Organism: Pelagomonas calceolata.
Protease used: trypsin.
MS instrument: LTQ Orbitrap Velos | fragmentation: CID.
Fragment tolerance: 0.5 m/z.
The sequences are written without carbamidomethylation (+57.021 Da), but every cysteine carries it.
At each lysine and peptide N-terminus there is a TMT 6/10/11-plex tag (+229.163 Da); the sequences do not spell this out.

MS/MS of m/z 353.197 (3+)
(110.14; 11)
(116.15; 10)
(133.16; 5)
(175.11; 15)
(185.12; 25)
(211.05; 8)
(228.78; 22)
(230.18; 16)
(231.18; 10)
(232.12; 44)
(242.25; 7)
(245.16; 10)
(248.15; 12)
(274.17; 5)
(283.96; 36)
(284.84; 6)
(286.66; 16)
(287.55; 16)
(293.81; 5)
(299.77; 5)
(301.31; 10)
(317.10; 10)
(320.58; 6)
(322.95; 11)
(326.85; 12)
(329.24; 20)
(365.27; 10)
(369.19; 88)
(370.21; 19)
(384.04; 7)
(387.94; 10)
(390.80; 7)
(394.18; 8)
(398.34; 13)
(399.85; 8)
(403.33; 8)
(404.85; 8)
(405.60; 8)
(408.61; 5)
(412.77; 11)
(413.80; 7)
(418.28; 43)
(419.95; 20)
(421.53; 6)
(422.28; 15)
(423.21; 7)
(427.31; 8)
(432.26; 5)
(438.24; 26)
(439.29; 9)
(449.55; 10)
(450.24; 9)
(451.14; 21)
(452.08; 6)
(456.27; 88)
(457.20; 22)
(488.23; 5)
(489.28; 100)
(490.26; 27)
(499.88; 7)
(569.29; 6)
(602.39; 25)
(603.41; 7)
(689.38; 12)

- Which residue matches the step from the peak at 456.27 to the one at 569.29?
  The observed gap, 113.02, agrees with the residue mass of leucine or isoleucine (L/I), 113.08.

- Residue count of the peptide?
  The peptide is 7 residues long.

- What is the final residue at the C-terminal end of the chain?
  The residue is arginine (R).

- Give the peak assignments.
  175.11: y1 | 232.12: y2 | 369.19: y3 | 456.27: y4 | 228.78: y4^2 | 569.29: y5 | 365.27: y6^2 | 329.24: b1 | 489.28: b2 | 602.39: b3 | 689.38: b4 | 438.24: y4-H2O | 404.85: b5-H2O^2 | 301.31: a1 | 110.14: imm(H) | 370.21: y3 M+1 | 439.29: y4-H2O M+1 | 457.20: y4 M+1 | 490.26: b2 M+1 | 603.41: b3 M+1

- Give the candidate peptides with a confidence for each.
  VCISHGR [99%]

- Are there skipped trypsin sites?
  The peptide contains none.

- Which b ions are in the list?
  b1, b2, b3 and b4.